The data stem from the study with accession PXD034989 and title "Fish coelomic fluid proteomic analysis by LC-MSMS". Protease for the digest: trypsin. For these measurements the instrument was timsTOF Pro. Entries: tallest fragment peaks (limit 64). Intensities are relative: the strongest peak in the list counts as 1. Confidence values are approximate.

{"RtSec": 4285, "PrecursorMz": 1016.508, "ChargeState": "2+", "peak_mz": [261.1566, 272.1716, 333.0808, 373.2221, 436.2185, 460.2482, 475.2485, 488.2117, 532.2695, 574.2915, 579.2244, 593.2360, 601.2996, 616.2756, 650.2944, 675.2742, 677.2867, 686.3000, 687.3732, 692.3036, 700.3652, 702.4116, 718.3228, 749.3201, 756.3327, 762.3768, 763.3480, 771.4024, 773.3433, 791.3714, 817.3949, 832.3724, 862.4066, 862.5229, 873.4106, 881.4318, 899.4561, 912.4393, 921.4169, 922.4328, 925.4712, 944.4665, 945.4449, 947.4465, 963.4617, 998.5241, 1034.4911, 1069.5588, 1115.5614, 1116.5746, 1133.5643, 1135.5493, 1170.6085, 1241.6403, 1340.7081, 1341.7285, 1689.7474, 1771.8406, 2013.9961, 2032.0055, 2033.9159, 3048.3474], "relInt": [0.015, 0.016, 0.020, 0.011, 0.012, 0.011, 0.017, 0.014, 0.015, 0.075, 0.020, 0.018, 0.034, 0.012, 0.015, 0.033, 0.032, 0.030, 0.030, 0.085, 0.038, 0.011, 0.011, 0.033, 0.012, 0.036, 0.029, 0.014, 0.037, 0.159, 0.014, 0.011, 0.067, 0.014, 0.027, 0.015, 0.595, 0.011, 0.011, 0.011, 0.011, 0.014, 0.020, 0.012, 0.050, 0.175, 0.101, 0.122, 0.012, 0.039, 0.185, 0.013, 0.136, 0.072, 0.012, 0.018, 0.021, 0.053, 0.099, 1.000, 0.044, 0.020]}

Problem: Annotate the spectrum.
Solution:
261.16: b2
272.17: y2
373.22: y3
460.25: y4
475.25: b4
532.27: b5
574.29: y5
687.37: y6
692.30: b6
791.37: b7
862.41: b8
881.43: y8-H2O
899.46: y8
945.44: b9-H2O
963.46: b9
998.52: y9
1034.49: b10
1069.56: y10
1115.56: b11-H2O
1133.56: b11
1170.61: y11
1241.64: y12
1340.71: y13
1771.84: y17
2032.01: parent

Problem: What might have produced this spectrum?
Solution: IFVDGC[Carbamidomethyl]VATAVPDINSTPR 99%

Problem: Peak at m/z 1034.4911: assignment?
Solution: m/z 1034.4911 represents b10, namely the first 10 residues (IFVDGCVATA), charge 1+.

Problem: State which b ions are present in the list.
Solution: b2, b4, b5, b6, b7, b8, b9, b10 and b11.